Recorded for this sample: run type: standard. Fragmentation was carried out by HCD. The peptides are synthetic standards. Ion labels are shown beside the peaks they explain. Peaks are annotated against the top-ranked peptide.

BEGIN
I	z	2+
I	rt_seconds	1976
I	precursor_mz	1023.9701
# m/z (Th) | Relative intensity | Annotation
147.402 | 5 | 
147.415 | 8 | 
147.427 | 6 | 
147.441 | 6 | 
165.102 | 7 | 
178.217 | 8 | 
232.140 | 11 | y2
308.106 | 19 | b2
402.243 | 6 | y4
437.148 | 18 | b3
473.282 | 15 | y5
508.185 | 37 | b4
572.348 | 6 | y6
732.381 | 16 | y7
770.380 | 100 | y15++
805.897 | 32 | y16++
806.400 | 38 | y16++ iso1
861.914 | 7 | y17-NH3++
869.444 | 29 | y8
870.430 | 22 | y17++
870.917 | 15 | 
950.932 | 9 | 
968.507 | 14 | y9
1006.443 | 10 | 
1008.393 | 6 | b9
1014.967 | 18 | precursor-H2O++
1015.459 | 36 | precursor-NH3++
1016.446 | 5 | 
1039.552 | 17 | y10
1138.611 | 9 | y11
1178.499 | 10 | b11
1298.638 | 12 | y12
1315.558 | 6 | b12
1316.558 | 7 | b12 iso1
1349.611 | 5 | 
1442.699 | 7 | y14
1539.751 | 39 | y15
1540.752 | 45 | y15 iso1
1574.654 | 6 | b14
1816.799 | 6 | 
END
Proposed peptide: FC[+57.0215]EAPGSC[+57.0215]VAVHC[+57.0215]VAGLGR 99%
Modifications: carbamidomethylation on C2, carbamidomethylation on C8 and carbamidomethylation on C13 | Elemental formula: C85H135N27O26S3 | Mass error: +1.1 ppm | Cleavages seen: 14 of 18 | Measured neutral mass: 2045.926 Da